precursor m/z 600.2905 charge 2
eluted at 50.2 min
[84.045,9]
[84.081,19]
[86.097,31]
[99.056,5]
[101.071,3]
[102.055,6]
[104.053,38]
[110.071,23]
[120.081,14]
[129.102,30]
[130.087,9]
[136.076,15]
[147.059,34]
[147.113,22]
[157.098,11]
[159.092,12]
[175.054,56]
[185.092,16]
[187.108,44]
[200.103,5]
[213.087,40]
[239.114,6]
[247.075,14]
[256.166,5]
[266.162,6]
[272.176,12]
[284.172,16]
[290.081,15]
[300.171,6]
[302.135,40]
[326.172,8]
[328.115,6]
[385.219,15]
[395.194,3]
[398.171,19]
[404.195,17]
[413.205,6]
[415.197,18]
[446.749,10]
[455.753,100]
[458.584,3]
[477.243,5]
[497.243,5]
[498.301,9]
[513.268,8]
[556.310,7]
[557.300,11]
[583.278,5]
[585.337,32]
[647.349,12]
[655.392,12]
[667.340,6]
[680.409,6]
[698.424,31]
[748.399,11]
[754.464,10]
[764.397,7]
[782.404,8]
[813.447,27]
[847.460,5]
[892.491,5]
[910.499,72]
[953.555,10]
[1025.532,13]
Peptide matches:
1. [Carbamyl]-MDPDLSLTHK: 0.99
Mods: carbamylation on the N-terminus
Error: +1.0 ppm
Matched intensity: 65%
Bond coverage: 9 of 9
From protein: Chromodomain-helicase-DNA-binding protein 1 (CHD1, O14646)
Position in protein: 1278-1287
Taxon: Homo sapiens
Order not fixed by the main ion series: none
Ions assigned:
[84.045,9] <none>
[84.081,19] <K-17 immonium>
[86.097,31] <L/I immonium>
[99.056,5] <none>
[101.071,3] <none>
[102.055,6] <none>
[104.053,38] <M immonium>
[110.071,23] <H immonium>
[120.081,14] <none>
[129.102,30] <y1-18>
[130.087,9] <y1-17>
[136.076,15] <none>
[147.059,34] <a1>
[147.113,22] <y1>
[157.098,11] <none>
[159.092,12] <none>
[175.054,56] <b1>
[185.092,16] <internal DP-28>
[187.108,44] <none>
[200.103,5] <none>
[213.087,40] <internal DP>
[239.114,6] <internal TH>
[247.075,14] <none>
[256.166,5] <none>
[266.162,6] <y2-18>
[272.176,12] <none>
[284.172,16] <y2>
[290.081,15] <b2>
[300.171,6] <none>
[302.135,40] <none>
[326.172,8] <internal PDL>
[328.115,6] <internal DPD>
[385.219,15] <y3>
[395.194,3] <none>
[398.171,19] <none>
[404.195,17] <none>
[413.205,6] <internal PDLS>
[415.197,18] <none>
[446.749,10] <y8-18^2>
[455.753,100] <y8^2>
[458.584,3] <none>
[477.243,5] <none>
[497.243,5] <none>
[498.301,9] <y4>
[513.268,8] <y9^2>
[556.310,7] <none>
[557.300,11] <none>
[583.278,5] <none>
[585.337,32] <y5>
[647.349,12] <none>
[655.392,12] <none>
[667.340,6] <none>
[680.409,6] <y6-18>
[698.424,31] <y6>
[748.399,11] <none>
[754.464,10] <none>
[764.397,7] <none>
[782.404,8] <none>
[813.447,27] <y7>
[847.460,5] <none>
[892.491,5] <y8-18>
[910.499,72] <y8>
[953.555,10] <none>
[1025.532,13] <y9>

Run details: Source species: Homo sapiens. Experimental condition: strain: U2OS; treatment: hydroxyurea; time: 24 h; extract: His10-SUMO-2 conjugate purification (denaturing). The digesting enzyme was trypsin. Ion dissociation was performed by HCD.